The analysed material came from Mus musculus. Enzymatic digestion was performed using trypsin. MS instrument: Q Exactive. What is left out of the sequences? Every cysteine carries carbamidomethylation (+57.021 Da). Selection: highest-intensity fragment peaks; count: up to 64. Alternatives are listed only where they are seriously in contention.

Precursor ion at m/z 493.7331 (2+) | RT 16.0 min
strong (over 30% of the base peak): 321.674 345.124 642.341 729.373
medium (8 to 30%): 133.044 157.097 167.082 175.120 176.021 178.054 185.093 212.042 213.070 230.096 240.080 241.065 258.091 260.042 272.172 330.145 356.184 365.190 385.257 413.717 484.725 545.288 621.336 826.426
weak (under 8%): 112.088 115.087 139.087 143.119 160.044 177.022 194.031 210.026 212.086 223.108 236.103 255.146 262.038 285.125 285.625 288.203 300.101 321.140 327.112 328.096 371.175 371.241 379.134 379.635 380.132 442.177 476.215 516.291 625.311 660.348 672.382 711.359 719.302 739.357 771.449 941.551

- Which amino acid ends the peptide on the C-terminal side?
  That is arginine (R).

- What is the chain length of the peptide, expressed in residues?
  8 residues.

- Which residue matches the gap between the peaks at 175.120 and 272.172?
  The gap is 97.052, which matches proline (P), residue mass 97.053.

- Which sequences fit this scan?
  CPSPCLPR
Confidence: high
Close rivals: none found

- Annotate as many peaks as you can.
  y1 175.120, y2 272.172, y3 385.257, y4 545.288, y5 642.341, y5^2+ 321.674, y6 729.373, y6^2+ 365.190, y7 826.426, y7^2+ 413.717, b2 258.091, b3 345.124, b4 442.177, y2-17 255.146, y5-17 625.311, y6-18 711.359, y6-18^2+ 356.184, b2-18 240.080, b3-18 327.112, a1 133.044, a2 230.096, precursor-18^2+ 484.725, internal PS-28 157.097, internal PS-18 167.082, internal PS 185.093, internal PCL 371.175, R-17 immonium 112.088